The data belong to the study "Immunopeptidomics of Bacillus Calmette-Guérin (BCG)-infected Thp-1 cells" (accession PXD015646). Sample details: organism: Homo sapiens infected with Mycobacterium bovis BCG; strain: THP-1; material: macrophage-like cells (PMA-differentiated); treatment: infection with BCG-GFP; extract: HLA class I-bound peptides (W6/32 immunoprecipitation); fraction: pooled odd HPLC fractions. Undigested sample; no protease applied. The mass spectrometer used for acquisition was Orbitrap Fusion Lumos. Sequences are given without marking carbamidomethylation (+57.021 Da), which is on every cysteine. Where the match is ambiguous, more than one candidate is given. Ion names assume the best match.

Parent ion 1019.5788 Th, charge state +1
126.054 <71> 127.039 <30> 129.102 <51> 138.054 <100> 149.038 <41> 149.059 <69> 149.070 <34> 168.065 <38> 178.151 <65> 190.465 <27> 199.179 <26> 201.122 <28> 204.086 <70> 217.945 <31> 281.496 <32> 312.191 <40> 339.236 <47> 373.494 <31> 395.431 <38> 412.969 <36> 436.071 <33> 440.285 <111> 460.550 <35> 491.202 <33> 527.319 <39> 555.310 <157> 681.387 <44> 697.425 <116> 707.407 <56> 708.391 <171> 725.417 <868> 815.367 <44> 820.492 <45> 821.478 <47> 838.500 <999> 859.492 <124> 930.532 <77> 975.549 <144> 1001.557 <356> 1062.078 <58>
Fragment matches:
312.191,b3
339.236,internal-PIK
440.285,b4
527.319,a5
555.310,b5
697.425,a7
707.407,b7-H2O
708.391,y6
725.417,b7
820.492,b8-H2O
821.478,y7
838.500,b8
1001.557,parent-H2O
Leading candidate: TPIKDGILY
Estimated confidence: 99%
From protein: Docking protein 3 (DOK3, Q7L591)
Position in protein: 62-70
Stretches of unproven order: T1-P2, G6-I7